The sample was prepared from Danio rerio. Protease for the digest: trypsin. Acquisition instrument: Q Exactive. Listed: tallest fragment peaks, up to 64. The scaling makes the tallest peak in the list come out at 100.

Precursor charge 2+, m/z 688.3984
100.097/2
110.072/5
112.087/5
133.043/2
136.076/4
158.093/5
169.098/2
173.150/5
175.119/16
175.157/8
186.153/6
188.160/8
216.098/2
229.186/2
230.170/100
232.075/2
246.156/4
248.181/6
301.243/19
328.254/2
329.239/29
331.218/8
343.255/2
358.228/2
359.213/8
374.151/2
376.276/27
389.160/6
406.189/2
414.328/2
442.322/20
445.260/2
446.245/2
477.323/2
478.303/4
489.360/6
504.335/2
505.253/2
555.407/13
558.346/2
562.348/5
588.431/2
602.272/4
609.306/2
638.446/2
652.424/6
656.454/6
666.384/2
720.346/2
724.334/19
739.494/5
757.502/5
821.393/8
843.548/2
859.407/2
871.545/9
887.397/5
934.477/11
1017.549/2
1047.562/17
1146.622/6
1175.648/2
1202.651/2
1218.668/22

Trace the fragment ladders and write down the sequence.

The precursor ion at m/z 688.3984 carries charge 2+, so its neutral mass is 1374.782 Da.

The y series is read from the C-terminus and starts from water plus a proton (19.018):
y1 175.119: +156.101 = R
y2 246.156: +71.037 = A
y3 406.189: +160.033 = C(+57.02)
y4 505.253: +99.064 = V
y6 720.346: +215.093 = a gap, perhaps N + T, or Q + S
y7 821.393: +101.047 = T
y8 934.477: +113.084 = L/I
y9 1047.562: +113.085 = L/I
Subtract the last y ion from the whole peptide (MH+): 328.23 = V with the terminal +229.16

b series | from N-terminus | start H+ (1.007):
b1 329.239: +328.232 = V with the terminal +229.16
b2 442.322: +113.083 = L/I
b3 555.407: +113.085 = L/I
b4 656.454: +101.047 = T
b5 757.502: +101.048 = T
b6 871.545: +114.043 = N

The sequence assigned to this spectrum is [TMT6plex]-VLITTNVC[Carbamidomethyl]AR, and its computed mass is 1374.786 Da. The ladders do not distinguish L from I.

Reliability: 99%
Fragment assignments: 175.119 [y1]; 246.156 [y2]; 406.189 [y3]; 505.253 [y4]; 720.346 [y6]; 821.393 [y7]; 934.477 [y8]; 1047.562 [y9]; 329.239 [b1]; 442.322 [b2]; 555.407 [b3]; 656.454 [b4]; 757.502 [b5]; 871.545 [b6]; 158.093 [y1-NH3]; 389.160 [y3-NH3]; 602.272 [y5-NH3]; 638.446 [b4-H2O]; 739.494 [b5-H2O]; 301.243 [a1]; 414.328 [a2]; 843.548 [a6]; 374.151 [int. NVC[Carbamidomethyl]]; 112.087 [imm. R-NH3]; 133.043 [imm. C(cam)]; 230.170 [whole tag]